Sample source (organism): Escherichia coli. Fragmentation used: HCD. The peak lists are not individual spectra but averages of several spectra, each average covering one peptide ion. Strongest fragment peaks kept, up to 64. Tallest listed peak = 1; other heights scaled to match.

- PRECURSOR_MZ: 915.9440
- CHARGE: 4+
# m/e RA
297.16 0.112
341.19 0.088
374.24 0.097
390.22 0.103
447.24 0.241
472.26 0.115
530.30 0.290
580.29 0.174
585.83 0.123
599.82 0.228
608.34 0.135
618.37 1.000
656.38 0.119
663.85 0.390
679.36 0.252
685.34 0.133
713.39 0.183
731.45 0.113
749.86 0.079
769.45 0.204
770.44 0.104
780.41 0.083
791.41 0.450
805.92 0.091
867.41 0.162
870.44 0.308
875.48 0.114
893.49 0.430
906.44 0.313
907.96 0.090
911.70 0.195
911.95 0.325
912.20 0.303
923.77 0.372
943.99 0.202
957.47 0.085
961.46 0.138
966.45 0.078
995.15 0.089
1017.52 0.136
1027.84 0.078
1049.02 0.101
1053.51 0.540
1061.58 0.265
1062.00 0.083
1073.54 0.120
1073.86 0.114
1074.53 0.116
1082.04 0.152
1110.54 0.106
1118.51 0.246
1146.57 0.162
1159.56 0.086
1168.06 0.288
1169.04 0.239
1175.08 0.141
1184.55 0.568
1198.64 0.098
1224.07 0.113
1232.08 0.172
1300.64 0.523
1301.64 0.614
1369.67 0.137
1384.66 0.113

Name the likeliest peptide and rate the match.
GKEQHVTIPAHQVNAEFFEEGKMFDGSSIGGWK - 99%

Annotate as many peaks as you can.
390.22 y3, 447.24 y4, 791.41 y8, 906.44 y9, 1053.51 y10, 1184.55 y11, 1369.67 y13, 685.34 y13 2+, 749.86 y14 2+, 961.46 y17 2+, 1118.51 y20 2+, 1168.06 y21 2+, 1232.08 y22 2+, 867.41 y23 3+, 1384.66 y25 2+, 1027.84 y28 3+, 1073.54 y29 3+, 580.29 b5, 679.36 b6, 780.41 b7, 893.49 b8, 1061.58 b10, 1198.64 b11, 599.82 b11 2+, 663.85 b12 2+, 713.39 b13 2+, 805.92 b15 2+, 870.44 b16 2+, 943.99 b17 2+, 1017.52 b18 2+, 1082.04 b19 2+, 1146.57 b20 2+, 1175.08 b21 2+, 957.47 b25 3+, 297.16 b3-H2O, 875.48 b8-H2O, 911.70 p-NH3 4+, 911.95 p-NH3 4+ isotope, 912.20 p-NH3 4+ 2nd isotope, 1073.86 y29 3+ isotope